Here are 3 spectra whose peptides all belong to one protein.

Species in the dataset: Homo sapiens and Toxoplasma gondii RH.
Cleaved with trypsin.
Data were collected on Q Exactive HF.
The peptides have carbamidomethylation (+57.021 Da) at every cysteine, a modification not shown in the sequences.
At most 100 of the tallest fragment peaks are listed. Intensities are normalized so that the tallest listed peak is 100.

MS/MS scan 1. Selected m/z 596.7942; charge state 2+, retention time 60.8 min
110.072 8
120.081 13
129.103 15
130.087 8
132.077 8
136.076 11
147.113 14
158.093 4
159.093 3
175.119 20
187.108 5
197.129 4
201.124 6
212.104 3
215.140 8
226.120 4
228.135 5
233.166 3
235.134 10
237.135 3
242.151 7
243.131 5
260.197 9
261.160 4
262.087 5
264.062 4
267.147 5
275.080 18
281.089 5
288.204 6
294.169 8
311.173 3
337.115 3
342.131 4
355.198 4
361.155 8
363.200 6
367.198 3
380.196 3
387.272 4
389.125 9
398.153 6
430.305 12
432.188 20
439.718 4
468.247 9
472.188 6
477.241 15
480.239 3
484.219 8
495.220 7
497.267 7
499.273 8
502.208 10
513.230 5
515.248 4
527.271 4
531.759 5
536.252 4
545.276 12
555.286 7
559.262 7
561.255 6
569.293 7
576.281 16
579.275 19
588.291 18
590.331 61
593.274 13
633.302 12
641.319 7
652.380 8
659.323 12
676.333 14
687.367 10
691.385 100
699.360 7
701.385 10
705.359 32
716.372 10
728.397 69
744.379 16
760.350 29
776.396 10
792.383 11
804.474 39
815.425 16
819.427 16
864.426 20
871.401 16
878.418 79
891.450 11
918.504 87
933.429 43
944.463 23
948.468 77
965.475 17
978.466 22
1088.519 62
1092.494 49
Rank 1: NCNLTCVAIK
Estimated confidence: 0.99
What each peak is:
* 129.103 = y1-H2O
* 130.087 = y1-NH3
* 147.113 = y1
* 260.197 = y2
* 275.080 = b2
* 361.155 = TCV internal
* 389.125 = b3
* 430.305 = y4
* 502.208 = b4
* 588.291 = precursor-NH3^2
* 590.331 = y5
* 691.385 = y6
* 804.474 = y7
* 918.504 = y8

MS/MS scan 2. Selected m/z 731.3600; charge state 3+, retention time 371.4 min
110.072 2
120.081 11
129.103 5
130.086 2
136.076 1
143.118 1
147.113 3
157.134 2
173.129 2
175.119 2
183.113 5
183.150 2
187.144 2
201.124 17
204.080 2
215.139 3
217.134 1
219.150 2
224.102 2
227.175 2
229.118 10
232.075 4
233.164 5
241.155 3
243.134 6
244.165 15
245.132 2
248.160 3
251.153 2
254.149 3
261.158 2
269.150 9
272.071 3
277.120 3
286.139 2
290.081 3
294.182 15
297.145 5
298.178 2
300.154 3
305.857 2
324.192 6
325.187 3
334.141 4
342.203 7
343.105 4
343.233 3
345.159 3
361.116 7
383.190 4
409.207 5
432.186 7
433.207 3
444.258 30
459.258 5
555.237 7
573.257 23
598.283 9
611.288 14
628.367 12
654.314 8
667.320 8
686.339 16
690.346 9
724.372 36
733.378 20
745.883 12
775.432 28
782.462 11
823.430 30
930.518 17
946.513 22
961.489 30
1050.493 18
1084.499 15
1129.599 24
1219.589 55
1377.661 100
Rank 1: EVIECAISAMQHVLAMDFK
Estimated confidence: 0.99
What each peak is:
* 110.072 = imm. H
* 120.081 = imm. F
* 129.103 = y1-H2O
* 130.086 = y1-NH3
* 147.113 = y1
* 201.124 = a2
* 204.080 = CA-CO internal
* 215.139 = IE-CO internal
* 229.118 = b2
* 232.075 = CA internal
* 243.134 = IE internal
* 272.071 = EC-H2O internal
* 290.081 = EC internal
* 294.182 = y2
* 297.145 = y5-H2O^2
* 324.192 = b3-H2O
* 342.203 = b3
* 343.105 = ECA-H2O internal
* 345.159 = CAI internal
* 361.116 = ECA internal
* 409.207 = y3
* 611.288 = y5
* 724.372 = y6
* 745.883 = y13^2
* 823.430 = y7
* 1219.589 = y10
* 1377.661 = y12

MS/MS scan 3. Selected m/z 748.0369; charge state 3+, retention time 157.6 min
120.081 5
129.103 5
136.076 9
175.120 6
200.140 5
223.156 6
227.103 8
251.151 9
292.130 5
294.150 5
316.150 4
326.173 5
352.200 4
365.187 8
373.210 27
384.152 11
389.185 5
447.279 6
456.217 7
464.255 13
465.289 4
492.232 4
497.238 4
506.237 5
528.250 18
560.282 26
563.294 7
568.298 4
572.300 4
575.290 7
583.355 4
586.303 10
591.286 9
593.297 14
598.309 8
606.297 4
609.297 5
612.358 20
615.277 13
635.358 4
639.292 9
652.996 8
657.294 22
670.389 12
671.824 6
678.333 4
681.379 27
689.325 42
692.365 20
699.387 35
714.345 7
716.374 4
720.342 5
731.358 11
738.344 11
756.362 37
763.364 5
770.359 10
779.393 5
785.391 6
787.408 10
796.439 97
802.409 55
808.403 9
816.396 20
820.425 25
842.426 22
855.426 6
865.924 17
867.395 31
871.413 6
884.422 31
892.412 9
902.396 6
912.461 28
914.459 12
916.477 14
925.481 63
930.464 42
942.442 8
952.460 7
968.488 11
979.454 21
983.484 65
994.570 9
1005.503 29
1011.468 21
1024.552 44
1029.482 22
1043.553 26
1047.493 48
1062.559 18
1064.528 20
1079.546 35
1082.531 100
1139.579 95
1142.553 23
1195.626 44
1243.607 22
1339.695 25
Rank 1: HITIFSPDGNLYQVEYAM[Oxidation]K
Estimated confidence: 0.99
What each peak is:
* 120.081 = imm. F
* 129.103 = y1-H2O
* 136.076 = imm. Y
* 223.156 = a2
* 251.151 = b2
* 294.150 = y2
* 352.200 = b3
* 365.187 = y3
* 384.152 = PDGN internal
* 447.279 = b4-H2O
* 464.255 = y4-CH4SO
* 465.289 = b4
* 497.238 = PDGNL internal
* 528.250 = y4
* 593.297 = y5-CH4SO
* 598.309 = b11^2
* 612.358 = b5
* 657.294 = y5
* 681.379 = b6-H2O
* 692.365 = y6-CH4SO
* 699.387 = b6
* 756.362 = y6
* 763.364 = y13-H2O^2
* 796.439 = b7
* 820.425 = y7-CH4SO
* 867.395 = y7-NH3
* 884.422 = y7
* 930.464 = b16-H2O^2
* 968.488 = b9
* 983.484 = y8-CH4SO
* 1029.482 = y8-H2O
* 1047.493 = y8
* 1064.528 = b10-H2O
* 1082.531 = b10
* 1142.553 = y9-H2O
* 1195.626 = b11

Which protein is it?
Proteasome subunit alpha type 6, putative (BN1205_102380, B9PPF2, Toxoplasma gondii).

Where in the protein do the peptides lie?
HITIFSPDGNLYQVEYAMK (13-31), NCNLTCVAIK (35-44), EVIECAISAMQHVLAMDFK (200-218).

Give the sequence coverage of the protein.
Covered: 48 of 253 residues = 19%.